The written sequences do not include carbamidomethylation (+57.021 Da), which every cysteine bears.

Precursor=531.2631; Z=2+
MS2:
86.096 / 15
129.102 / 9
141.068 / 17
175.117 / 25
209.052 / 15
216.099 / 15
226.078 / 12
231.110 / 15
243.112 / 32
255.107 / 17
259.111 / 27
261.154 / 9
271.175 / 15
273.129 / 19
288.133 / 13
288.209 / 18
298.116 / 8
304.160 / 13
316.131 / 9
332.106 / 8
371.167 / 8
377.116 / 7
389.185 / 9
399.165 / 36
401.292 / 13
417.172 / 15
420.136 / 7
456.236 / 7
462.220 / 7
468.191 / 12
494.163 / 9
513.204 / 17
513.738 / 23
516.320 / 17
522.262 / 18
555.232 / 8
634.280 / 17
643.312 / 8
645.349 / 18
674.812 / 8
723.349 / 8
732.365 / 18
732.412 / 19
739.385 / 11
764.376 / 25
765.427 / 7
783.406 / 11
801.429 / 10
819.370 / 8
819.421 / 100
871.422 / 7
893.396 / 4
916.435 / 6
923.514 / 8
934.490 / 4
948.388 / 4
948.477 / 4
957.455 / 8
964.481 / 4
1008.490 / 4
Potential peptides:
  NQSSEDILR	99%
PTMs: none | Formula: C42H72N14O18 | Cleavages seen: 6 of 8 | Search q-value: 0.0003 | Measured neutral mass: 1060.512 Da
Peak labels:
819.42	y7
399.17	b4-H2O
243.11	b2
175.12	y1
288.21	y2
645.35	y5
522.26	precursor-H2O++
516.32	y4
86.10	immonium L/I
271.18	y2-NH3
417.17	b4
401.29	y3
226.08	b2-NH3
801.43	y7-H2O

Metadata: The sample material stems from Homo sapiens. Digestion of the proteins employed trypsin. Acquisition instrument: TripleTOF 5600.